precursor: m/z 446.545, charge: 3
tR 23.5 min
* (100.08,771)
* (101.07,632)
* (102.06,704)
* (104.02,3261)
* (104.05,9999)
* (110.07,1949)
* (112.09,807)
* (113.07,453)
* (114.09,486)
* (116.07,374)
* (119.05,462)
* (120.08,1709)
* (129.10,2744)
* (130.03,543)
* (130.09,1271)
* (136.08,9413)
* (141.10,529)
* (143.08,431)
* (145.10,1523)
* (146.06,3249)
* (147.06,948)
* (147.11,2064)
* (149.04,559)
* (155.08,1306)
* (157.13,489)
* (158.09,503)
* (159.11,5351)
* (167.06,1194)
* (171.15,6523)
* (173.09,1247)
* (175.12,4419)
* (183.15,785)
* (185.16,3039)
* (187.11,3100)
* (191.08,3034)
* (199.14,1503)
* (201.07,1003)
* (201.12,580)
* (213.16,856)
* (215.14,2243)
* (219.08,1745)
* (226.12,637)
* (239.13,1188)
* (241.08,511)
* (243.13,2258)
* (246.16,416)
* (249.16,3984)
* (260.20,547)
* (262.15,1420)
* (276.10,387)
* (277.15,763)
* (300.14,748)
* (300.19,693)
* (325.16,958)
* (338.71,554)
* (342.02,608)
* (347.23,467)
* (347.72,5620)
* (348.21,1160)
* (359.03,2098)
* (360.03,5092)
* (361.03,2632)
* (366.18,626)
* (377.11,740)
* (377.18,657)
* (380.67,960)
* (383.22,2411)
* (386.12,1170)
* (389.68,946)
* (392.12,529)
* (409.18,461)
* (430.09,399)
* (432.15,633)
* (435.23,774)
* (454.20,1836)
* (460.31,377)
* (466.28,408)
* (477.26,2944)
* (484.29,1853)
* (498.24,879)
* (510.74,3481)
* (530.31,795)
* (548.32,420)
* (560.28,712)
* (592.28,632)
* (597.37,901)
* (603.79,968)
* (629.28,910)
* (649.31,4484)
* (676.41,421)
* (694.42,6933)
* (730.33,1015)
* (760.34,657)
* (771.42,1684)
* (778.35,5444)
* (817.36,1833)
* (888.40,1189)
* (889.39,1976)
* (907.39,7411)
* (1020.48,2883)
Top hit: MSVIEEGDC[+71.0371]KR, 99%
Molecular formula: C53H92N16O20S2
Calculated monoisotopic mass: 1336.6115 Da
Matched intensity: 34%
Source protein: Glycogen phosphorylase, brain form (PYGB, P11216)
Measured neutral mass: 1336.613 Da
Residues whose order the peaks leave open: C9-K10
Peak assignments:
104.05 → immonium M
907.39 → y7
778.35 → y6
649.31 → y5
175.12 → y1
510.74 → y8 2+
191.08 → a2
477.26 → y3
1020.48 → y8
889.39 → y7-H2O
454.20 → y7 2+
219.08 → b2
239.13 → y3 2+
201.07 → b2-H2O
603.79 → y10 2+
380.67 → y6-H2O 2+
325.16 → y5 2+
389.68 → y6 2+
112.09 → immonium R-NH3
300.14 → b3-H2O
560.28 → b5
102.06 → immonium E
300.19 → SVI internal
760.34 → y6-H2O
592.28 → y4
158.09 → y1-NH3
Apparently also in the isolation window: YLATASTMDHAR, 3+, precursor 446.22. Ions: y2 246.16, b2 277.15, y3 383.22, y4 498.24, y5 629.28, y6 730.33, y7 817.36, y8 888.40

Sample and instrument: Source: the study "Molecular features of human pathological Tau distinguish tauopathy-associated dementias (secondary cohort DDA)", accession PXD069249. Biological source: Homo sapiens. Pathological Tau was isolated from post-mortem brain tissue of people with different tauopathies to find disease-specific molecular features. This subset compares progressive supranuclear palsy, corticobasal degeneration and Pick's disease in one brain region (Brodmann area 39). The sample: material: brain tissue, Brodmann area 39; extract: sarkosyl-insoluble fraction; clinical group: progressive supranuclear palsy. Peptides were produced with trypsin as the protease. Mass spectrometer: Q Exactive HF. Fragmentation method: HCD.